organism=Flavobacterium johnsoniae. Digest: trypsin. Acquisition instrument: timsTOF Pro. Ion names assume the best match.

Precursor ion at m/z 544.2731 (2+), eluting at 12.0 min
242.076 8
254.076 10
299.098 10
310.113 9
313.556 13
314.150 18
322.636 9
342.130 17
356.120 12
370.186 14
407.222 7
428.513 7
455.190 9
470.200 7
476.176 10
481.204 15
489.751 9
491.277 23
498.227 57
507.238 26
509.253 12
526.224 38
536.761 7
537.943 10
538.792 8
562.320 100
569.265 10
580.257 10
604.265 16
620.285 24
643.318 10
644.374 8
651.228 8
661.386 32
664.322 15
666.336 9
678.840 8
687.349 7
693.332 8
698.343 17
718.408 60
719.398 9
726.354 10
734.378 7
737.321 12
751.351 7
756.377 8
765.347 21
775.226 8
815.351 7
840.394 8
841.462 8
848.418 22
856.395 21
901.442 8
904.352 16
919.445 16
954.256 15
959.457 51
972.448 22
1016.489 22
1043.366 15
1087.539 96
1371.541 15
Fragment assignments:
mz,ion
491.277,y5
562.320,y6 +A
661.386,y7 +V
718.408,y8 +G
1016.489,y12
526.224,b7
737.321,b10-H2O
498.227,a7
1087.539,parent
242.076,int GN(-17.03)S
299.098,int GN(-17.03)SG
Leading candidate: AGN(-17.03)SGGVATGVSK (prob. 35%)